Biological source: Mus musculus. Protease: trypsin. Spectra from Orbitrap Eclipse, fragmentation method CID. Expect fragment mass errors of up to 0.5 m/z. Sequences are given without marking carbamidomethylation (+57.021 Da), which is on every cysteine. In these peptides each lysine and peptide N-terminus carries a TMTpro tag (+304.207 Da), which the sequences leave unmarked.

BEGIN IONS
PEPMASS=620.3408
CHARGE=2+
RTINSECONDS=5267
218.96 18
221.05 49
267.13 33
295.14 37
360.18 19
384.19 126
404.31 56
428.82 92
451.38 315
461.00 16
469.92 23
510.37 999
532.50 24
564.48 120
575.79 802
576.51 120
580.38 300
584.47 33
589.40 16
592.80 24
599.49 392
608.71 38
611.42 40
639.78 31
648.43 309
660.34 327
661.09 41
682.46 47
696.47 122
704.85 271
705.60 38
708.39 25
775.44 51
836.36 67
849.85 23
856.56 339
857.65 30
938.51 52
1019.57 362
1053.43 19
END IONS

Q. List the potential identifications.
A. {"VGAGAPVYMA": "99%"}

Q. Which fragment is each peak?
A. y2 221.05; y3 384.19; b1 404.31; b3 532.50; y5 580.38; b4 589.40; precursor-H2O++ 611.42; b5 660.34; y7 708.39; y9 836.36; b7 856.56; b7 isotope 857.65; b8 1019.57

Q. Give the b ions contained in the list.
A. b1, b3, b4, b5, b7 and b8.

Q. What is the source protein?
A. Histone H2A type 2-A (Hist2h2aa1, Q6GSS7), residues 44 to 53; it is shared, with other genes numbering 2.

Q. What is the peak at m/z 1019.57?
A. The signal at m/z 1019.57 corresponds to b8, namely the first 8 residues (VGAGAPVY), charge 1+.